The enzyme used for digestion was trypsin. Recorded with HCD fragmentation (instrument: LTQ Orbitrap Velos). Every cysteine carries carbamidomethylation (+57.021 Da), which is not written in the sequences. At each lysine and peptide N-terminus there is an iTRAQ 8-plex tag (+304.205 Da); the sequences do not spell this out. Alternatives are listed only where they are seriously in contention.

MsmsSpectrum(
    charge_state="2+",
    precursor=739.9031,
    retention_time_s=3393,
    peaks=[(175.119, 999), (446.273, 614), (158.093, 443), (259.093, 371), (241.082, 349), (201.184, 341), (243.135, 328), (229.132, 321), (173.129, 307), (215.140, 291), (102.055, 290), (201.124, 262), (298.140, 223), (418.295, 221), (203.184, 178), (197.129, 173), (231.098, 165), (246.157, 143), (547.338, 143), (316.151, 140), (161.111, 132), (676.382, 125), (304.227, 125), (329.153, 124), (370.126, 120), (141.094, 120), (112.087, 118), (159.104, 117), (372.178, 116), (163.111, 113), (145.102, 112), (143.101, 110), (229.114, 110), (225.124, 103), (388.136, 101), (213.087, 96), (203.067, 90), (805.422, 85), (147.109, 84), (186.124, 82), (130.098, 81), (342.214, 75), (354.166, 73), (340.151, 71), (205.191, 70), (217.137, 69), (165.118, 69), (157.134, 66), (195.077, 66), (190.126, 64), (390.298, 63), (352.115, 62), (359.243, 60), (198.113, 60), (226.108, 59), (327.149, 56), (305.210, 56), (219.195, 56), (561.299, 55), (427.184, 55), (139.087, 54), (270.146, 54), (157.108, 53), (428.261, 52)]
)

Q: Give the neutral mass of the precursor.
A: 1477.792 Da, calculated as (m/z − 1.00728) × 2.

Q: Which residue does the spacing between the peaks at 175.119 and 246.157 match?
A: With a residue mass of 71.037, alanine (A) matches the gap of 71.038.

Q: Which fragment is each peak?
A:
102.055  imm E
112.087  imm R-NH3
157.108  y1-H2O
158.093  y1-NH3
175.119  y1
229.132  y2-NH3
246.157  y2
298.140  int IDS-H2O
305.210  intact tag
316.151  int IDS
342.214  y3-NH3
354.166  int EEI-H2O
359.243  y3
370.126  int EEE-H2O
372.178  int EEI
388.136  int EEE
390.298  a1
418.295  b1
428.261  y4-H2O
446.273  y4
547.338  b2
561.299  y5
676.382  b3
805.422  b4

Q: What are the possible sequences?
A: LEEEIDSLAR (0.99)

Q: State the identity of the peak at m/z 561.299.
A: m/z 561.299, ion y5, the last 5 residues (DSLAR), charge 1+.

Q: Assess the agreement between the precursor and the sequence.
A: Taking 739.9038 as the calculated m/z, the error equals -1.0 ppm.

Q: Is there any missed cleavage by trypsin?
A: None were missed.